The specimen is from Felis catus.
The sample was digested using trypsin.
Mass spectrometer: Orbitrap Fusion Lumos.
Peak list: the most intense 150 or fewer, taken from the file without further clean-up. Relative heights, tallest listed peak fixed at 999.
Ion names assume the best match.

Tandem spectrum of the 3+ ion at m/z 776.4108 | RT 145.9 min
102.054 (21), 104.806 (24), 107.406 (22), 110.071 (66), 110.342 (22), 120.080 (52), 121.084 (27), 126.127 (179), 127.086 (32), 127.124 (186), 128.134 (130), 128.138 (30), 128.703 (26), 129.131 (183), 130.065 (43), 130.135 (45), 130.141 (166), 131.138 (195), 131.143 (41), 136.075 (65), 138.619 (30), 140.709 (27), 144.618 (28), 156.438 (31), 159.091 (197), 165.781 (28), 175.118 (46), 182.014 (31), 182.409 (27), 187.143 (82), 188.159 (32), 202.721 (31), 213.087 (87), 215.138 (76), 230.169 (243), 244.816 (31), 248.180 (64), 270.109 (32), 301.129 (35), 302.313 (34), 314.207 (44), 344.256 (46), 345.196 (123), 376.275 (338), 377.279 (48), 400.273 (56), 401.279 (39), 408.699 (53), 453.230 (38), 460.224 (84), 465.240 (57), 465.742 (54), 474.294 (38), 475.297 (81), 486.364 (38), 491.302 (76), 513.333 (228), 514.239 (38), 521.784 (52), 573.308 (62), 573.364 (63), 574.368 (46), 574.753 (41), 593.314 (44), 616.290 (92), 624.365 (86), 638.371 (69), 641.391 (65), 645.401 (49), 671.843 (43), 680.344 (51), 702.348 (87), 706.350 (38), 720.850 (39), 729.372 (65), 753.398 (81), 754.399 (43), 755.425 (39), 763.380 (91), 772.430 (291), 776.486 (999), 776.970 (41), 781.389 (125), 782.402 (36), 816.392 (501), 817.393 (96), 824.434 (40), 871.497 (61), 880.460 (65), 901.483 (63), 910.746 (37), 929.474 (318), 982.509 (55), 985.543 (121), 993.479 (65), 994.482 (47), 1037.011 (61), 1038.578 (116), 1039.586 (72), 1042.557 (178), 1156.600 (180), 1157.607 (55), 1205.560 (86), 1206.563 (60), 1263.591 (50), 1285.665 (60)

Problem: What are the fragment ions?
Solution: 102.054 (E immonium) | 110.071 (H immonium) | 126.127 (tag reporter) | 127.124 (tag reporter) | 128.134 (tag reporter) | 128.138 (tag reporter) | 129.131 (tag reporter) | 130.135 (tag reporter) | 130.141 (tag reporter) | 131.138 (tag reporter) | 131.143 (tag reporter) | 159.091 (W immonium) | 230.169 (tag ion) | 301.129 (int(NW)) | 345.196 (b1) | 376.275 (y1) | 377.279 (y1 13C) | 460.224 (b2) | 513.333 (y2) | 514.239 (int(NWNV)) | 573.308 (b3) | 624.365 (y3-NH3) | 641.391 (y3) | 702.348 (b4) | 772.430 (y4) | 816.392 (b5) | 817.393 (b5 13C) | 871.497 (y5) | 901.483 (a6) | 929.474 (b6) | 985.543 (y6) | 1042.557 (b7) | 1156.600 (b8) | 1157.607 (b8 13C) | 1285.665 (y8)

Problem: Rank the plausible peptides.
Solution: [TMT6plex]-N[Deamidated]DIENILNWNVMQHK[TMT6plex], firm

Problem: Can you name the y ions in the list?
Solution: y1, y2, y3, y4, y5, y6 and y8.

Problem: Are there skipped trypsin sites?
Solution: Count: 0.